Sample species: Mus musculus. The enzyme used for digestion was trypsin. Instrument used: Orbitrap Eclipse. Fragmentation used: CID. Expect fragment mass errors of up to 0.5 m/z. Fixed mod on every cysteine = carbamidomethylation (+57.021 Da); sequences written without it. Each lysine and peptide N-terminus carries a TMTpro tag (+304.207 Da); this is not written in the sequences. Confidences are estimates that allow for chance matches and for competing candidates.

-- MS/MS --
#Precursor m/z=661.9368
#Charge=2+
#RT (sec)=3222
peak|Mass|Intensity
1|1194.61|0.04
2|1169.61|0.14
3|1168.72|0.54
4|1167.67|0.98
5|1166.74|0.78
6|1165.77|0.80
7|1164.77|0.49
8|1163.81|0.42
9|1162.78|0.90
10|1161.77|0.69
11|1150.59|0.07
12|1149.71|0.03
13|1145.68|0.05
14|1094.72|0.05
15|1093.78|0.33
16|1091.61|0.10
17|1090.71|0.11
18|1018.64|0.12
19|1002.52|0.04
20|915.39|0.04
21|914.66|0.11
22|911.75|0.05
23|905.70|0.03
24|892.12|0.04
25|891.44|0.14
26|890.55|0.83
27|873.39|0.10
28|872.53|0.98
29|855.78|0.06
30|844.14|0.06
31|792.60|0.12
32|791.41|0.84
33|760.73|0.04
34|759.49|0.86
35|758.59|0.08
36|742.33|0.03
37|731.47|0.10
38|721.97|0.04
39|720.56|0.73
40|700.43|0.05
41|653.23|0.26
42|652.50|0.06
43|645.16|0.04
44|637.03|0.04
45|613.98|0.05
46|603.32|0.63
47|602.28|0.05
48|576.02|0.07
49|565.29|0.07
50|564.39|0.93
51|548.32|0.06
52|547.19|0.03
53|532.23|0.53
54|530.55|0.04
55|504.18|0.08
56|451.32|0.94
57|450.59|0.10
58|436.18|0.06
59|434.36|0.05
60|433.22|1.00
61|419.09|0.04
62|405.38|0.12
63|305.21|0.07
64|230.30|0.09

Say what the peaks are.
433.22	b1
872.53	b6
451.32	y1
564.39	y2
759.49	b5
791.41	y5
890.55	y6
720.56	y4
603.32	b3
532.23	b2
653.23	parent-H2O++
891.44	y6 iso1
792.60	y5 iso1
405.38	a1
873.39	b6 iso1
731.47	a5
504.18	a2
565.29	y2 iso1
742.33	b5-NH3

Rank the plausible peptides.
QVAGVIK
How sure: 95%

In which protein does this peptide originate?
Microsomal triglyceride transfer protein large subunit (Mttp, O08601), residues 272 to 278.

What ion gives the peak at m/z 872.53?
m/z 872.53 is due to b6, that is, the first 6 residues (QVAGVI), charge 1+.

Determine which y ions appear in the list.
y1, y2, y4, y5 and y6.